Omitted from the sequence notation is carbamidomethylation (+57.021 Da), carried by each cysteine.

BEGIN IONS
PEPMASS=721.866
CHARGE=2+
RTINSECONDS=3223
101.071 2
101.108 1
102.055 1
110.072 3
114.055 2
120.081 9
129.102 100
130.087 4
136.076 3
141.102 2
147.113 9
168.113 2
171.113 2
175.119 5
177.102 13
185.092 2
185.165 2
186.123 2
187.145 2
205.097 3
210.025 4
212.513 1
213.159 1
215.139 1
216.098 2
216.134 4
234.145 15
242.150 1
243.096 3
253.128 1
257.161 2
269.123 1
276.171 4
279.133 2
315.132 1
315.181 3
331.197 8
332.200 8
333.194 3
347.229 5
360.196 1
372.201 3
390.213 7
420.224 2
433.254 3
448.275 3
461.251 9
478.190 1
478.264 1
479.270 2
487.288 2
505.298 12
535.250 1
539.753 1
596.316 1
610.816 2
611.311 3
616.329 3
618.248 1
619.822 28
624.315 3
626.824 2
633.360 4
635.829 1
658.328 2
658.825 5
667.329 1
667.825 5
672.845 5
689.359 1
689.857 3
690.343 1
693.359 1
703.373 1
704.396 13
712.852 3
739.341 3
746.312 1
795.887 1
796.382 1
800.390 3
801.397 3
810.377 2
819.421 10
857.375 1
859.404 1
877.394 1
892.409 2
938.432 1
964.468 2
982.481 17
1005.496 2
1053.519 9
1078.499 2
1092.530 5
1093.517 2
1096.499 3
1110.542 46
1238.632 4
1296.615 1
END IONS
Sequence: GFKGAYDAQGTLSK
Reliability: 99%
Not ruled out: none
Chemical formula: C64H99N17O21
Explained intensity: 78%
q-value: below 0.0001
Precursor neutral mass: 1441.717 Da
Order taken from the database: none
Interpreted peaks: 101.071 -> imm Q, 101.108 -> imm K, 120.081 -> imm F, 129.102 -> y1-H2O, 130.087 -> y1-NH3, 136.076 -> imm Y, 147.113 -> y1, 177.102 -> a2, 186.123 -> int(KG), 187.145 -> int(TL-CO), 205.097 -> b2, 215.139 -> int(TL), 216.134 -> y2-H2O, 234.145 -> y2, 257.161 -> int(KGA), 276.171 -> int(FK), 315.132 -> int(DAQ), 315.181 -> b3-H2O, 333.194 -> b3, 347.229 -> y3, 372.201 -> b4-H2O, 390.213 -> b4, 420.224 -> int(KGAY), 433.254 -> a5, 448.275 -> y4, 461.251 -> b5, 478.190 -> int(YDAQ), 487.288 -> y5-H2O, 505.298 -> y5, 539.753 -> b11-H2O^2+, 596.316 -> a6, 610.816 -> y12-H2O^2+, 611.311 -> y12-NH3^2+, 616.329 -> y6-NH3, 619.822 -> y12^2+, 624.315 -> b6, 633.360 -> y6, 693.359 -> y13^2+, 704.396 -> y7, 739.341 -> b7, 810.377 -> b8, 819.421 -> y8, 938.432 -> b9, 964.468 -> y9-H2O, 982.481 -> y9, 1053.519 -> y10, 1078.499 -> b11-H2O, 1092.530 -> y11-H2O, 1093.517 -> y11-NH3, 1096.499 -> b11, 1110.542 -> y11, 1238.632 -> y12, 1296.615 -> b13

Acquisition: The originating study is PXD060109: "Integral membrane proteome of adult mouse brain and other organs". The sample comes from Mus musculus. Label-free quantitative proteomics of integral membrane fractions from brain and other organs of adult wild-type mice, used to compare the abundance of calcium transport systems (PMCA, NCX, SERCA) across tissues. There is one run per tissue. Sample details: genotype: wild type; material: forebrain; extract: integral membrane fraction (carbonate-extracted); time: adult. Proteins were proteolysed with trypsin.